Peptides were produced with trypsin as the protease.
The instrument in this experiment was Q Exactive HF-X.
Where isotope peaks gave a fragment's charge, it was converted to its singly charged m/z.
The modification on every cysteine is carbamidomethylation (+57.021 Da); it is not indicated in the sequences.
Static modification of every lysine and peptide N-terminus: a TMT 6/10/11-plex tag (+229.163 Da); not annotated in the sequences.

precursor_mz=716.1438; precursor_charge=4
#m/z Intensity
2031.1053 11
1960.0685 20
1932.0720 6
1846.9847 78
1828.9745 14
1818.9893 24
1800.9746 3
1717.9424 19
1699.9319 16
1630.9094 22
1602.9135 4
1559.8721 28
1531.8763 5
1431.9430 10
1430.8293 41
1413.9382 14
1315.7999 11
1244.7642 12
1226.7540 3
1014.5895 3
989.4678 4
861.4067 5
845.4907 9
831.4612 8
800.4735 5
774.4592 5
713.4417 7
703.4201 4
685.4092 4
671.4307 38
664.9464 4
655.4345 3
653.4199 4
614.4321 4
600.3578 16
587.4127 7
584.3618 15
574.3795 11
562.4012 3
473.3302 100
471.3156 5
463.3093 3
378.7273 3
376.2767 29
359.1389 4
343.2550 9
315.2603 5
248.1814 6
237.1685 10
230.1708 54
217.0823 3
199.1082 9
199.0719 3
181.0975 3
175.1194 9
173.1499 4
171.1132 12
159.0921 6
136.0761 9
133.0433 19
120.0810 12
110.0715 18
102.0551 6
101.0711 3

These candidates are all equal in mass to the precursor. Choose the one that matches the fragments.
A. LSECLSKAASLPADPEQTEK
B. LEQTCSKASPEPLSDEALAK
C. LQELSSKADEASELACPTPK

Option C. Matched b and y fragment ions: 2 for A, 3 for B and 20 for C.

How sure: firm, 99%
Peak identities:
101.07: immonium Q
102.06: immonium E
133.04: immonium C(cam)
171.11: int. PT-CO
181.10: int. PT-H2O
199.07: int. SE-H2O
199.11: int. PT
217.08: int. SE
230.17: cleaved tag
237.17: y2++
315.26: a1+
343.26: b1+
359.14: int. CPT
376.28: y1+
471.32: b2+
473.33: y2+
574.38: y3+
600.36: b3+
653.42: y4-H2O+
671.43: y4+
713.44: b4+
800.47: b5+
831.46: y5+
1226.75: b7-H2O+
1244.76: b7+
1315.80: b8+
1430.83: b9+
1531.88: a10+
1559.87: b10+
1602.91: a11+
1630.91: b11+
1699.93: b12-H2O+
1717.94: b12+
1818.99: a13+
1828.97: b13-H2O+
1846.98: b13+
1932.07: a14+
1960.07: b14+
2031.11: b15+